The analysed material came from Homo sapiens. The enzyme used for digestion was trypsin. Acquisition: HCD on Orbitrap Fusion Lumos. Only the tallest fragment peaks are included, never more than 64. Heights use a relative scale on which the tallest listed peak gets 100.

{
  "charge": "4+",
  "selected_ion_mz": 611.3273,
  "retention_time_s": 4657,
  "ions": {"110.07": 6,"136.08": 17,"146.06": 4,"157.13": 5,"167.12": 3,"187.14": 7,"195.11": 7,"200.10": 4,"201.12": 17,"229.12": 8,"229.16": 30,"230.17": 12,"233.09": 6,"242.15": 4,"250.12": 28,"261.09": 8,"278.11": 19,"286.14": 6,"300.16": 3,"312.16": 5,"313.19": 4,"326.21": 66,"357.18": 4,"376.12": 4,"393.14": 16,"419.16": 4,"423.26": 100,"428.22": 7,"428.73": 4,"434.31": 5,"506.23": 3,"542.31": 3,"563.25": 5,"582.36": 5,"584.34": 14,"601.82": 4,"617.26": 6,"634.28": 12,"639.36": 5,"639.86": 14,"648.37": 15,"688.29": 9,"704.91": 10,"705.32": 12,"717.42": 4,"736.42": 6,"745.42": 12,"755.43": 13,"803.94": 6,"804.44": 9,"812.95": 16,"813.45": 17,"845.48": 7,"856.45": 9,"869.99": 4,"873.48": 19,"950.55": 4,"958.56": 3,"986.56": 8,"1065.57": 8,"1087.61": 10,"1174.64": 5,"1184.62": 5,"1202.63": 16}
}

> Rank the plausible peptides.
NYDIGAALDTIQYSK[+229.1629]HPPPL (99%)

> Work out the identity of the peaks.
229.16 -> y2, 326.21 -> y3, 423.26 -> y4, 584.34 -> y8 2+, 648.37 -> y9 2+, 704.91 -> y10 2+, 755.43 -> y11 2+, 812.95 -> y12 2+, 542.31 -> y12 3+, 278.11 -> b2, 393.14 -> b3, 506.23 -> b4, 563.25 -> b5, 634.28 -> b6, 705.32 -> b7, 639.36 -> y9-H2O 2+, 639.86 -> y9-NH3 2+, 803.94 -> y12-H2O 2+, 804.44 -> y12-NH3 2+, 261.09 -> b2-NH3, 376.12 -> b3-NH3, 617.26 -> b6-NH3, 688.29 -> b7-NH3, 250.12 -> a2, 167.12 -> int. PP-CO, 195.11 -> int. PP, 200.10 -> int. GAA, 201.12 -> int. DI-CO, 229.12 -> int. DI, 242.15 -> int. IQ, 286.14 -> int. DIG, 300.16 -> int. ALD, 313.19 -> int. IGAA, 357.18 -> int. DIGA, 582.36 -> int. SK[+229.1629]H, 736.42 -> int. QYSK[+229.1629], 745.42 -> int. YSK[+229.1629]H, 110.07 -> immonium H, 136.08 -> immonium Y, 230.17 -> cleaved tag, 813.45 -> y12 2+ iso1

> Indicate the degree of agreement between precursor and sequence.
The mass error is +0.3 ppm, as the calculated m/z is 611.3271.

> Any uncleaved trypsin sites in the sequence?
Count: 1. Location: after K15.